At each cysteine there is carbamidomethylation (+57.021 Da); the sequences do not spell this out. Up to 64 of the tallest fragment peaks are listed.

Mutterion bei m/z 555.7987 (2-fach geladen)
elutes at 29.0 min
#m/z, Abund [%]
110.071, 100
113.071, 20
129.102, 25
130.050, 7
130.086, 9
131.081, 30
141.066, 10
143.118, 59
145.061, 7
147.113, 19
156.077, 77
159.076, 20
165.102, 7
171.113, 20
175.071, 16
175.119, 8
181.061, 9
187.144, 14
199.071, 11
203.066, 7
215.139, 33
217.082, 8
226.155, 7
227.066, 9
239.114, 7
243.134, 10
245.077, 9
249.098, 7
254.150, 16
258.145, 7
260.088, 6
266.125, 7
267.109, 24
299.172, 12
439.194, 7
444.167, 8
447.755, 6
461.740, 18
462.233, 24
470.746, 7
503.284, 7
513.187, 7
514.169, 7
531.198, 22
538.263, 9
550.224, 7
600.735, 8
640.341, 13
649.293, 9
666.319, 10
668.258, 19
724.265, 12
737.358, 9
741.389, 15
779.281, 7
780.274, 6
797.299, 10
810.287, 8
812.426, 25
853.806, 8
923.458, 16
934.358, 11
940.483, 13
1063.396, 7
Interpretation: AVQATHEVQK, probability 99%
PTMs: none
Formula: C47H79N15O16
Calculated mass: 1109.5829 Da
Mass error: -0.1 ppm
Explained intensity: 42%
Backbone bonds with an ion: 7 of 9
Order not shown by the fragments: A1-V2, V8-Q9
Annotated peaks:
110.071 imm H
129.102 y1-H2O
130.086 y1-NH3
143.118 a2
147.113 y1
171.113 b2
258.145 y2-NH3
299.172 b3
439.194 int ATHE
461.740 y8-H2O++
462.233 y8-NH3++
470.746 y8++
503.284 y4
640.341 y5
737.358 b7
741.389 y6
812.426 y7
923.458 y8-NH3
940.483 y8

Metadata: Enzyme used for proteolysis: trypsin. MS/MS on Orbitrap Exploris 480, fragmentation by HCD.